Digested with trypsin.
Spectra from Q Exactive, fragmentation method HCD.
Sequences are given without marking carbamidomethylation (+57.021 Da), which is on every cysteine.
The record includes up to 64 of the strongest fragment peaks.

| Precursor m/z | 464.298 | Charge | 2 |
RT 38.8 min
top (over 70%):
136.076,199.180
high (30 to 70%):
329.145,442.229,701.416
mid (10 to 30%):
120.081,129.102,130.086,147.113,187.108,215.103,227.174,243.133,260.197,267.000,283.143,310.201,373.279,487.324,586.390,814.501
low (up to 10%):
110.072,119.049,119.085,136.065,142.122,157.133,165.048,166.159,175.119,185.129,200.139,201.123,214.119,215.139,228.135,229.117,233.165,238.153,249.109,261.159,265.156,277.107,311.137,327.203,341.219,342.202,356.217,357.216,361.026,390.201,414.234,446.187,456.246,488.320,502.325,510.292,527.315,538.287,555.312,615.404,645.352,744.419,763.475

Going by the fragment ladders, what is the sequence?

The precursor has m/z 464.298 and charge 2+, which gives a neutral mass of 926.581 Da.

y ions read from the C-terminal end; the starting point is water plus a proton (19.018):
y1 147.113: +128.095 = K
y2 260.197: +113.084 = L/I
y3 373.279: +113.082 = L/I
y4 487.324: +114.045 = N
y5 586.390: +99.066 = V
y6 701.416: +115.026 = D
y7 814.501: +113.085 = L/I
Step from the final y ion to the whole peptide (MH+): 113.09 = L/I

b series, read from the N-terminus, beginning at a proton (1.007):
b2 227.174: +226.167 = perhaps L/I + L/I
b3 342.202: +115.028 = D
b5 555.312: +213.110 = a gap that may be G + R, or N + V (this step gives no order)
Last b ion to whole peptide (MH+, less water): 354.27 = a gap that this step does not resolve

With a calculated mass of 926.580 Da, LLDVNLLK is the matched peptide. Note that the steps do not separate L from I.

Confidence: 99%
Ions assigned: 147.113: y1, 260.197: y2, 373.279: y3, 487.324: y4, 586.390: y5, 701.416: y6, 814.501: y7, 227.174: b2, 342.202: b3, 555.312: b5, 129.102: y1-H2O, 130.086: y1-NH3, 538.287: b5-NH3, 763.475: b7-H2O, 199.180: a2, 527.315: a5, 327.203: int. VNL, 329.145: int. DVN, 341.219: int. NLL, 442.229: int. LDVN